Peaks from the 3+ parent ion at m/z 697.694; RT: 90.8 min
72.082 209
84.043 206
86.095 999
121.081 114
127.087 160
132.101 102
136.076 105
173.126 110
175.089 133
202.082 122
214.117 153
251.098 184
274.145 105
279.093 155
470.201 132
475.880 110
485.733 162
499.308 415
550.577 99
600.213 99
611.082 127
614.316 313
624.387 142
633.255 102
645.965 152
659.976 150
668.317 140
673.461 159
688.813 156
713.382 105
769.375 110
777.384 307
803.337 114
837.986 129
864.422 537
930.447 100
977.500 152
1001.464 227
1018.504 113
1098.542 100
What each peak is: 499.308 y(4), 614.316 y(5) +D, 777.384 y(6) +Y, 864.422 y(7) +S, 977.500 y(8) +L, 930.447 b(9), 1001.464 b(10) +A, 175.089 a(2), 72.082 Imm-V, 84.043 Imm-E-H2O, 86.095 Imm-L/I, 136.076 Imm-Y
Top candidate: AMEVAK[Carbamyl]EAGALLSYDPNLR (prob. 35%)
Observed mass: 2090.060 Da

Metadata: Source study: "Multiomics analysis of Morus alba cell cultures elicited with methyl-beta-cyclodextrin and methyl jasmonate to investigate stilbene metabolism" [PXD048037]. Taxon: Morus alba. Conditions of this sample: material: suspension culture cells; extract: total protein, phenol extraction, tryptic digest. Proteins were proteolysed with trypsin. The instrument was 6550 iFunnel Q-TOF LC/MS, and the fragmentation method was CID.